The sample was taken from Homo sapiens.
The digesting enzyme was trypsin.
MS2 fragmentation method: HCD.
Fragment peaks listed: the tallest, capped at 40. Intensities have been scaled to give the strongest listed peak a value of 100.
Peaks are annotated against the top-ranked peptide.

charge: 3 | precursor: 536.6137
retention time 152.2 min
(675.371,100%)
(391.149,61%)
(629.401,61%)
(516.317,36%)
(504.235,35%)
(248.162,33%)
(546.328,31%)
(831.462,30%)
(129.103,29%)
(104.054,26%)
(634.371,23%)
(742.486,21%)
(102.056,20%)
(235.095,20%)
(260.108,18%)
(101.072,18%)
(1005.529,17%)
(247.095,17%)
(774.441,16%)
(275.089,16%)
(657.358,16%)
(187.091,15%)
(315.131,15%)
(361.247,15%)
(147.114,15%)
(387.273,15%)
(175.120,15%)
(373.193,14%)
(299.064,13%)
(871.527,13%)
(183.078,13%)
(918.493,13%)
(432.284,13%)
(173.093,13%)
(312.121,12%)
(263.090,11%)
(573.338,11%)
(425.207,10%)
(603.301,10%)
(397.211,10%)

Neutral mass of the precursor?
1606.819 Da, where the mass equals 3 times (m/z − 1.00728).

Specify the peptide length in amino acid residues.
15 amino acid residues.

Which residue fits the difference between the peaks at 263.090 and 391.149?
The gap comes to 128.059. The residue that fits is glutamine (Q), residue mass 128.059.

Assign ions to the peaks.
675.371 = y(6); 391.149 = b(3); 504.235 = b(4); 248.162 = y(2); 546.328 = y(5); 831.462 = y(8); 129.103 = y(1)-H2O; 104.054 = M immonium; 102.056 = E immonium; 235.095 = a(2); 260.108 = MQ internal; 101.072 = Q immonium; 1005.529 = y(10); 774.441 = y(7); 657.358 = y(6)-H2O; 315.131 = ENA internal; 361.247 = y(3); 147.114 = y(1); 373.193 = MQL internal; 918.493 = y(9); 432.284 = y(4); 263.090 = b(2); 603.301 = b(5)

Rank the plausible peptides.
MMQLVSSGVENALTK (prob. 0.99)

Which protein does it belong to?
Perilipin-2 (PLIN2, Q99541), residues 168 to 182.

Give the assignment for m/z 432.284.
m/z 432.284 is identified as y(4), representing the last 4 residues (ALTK), charge 1+.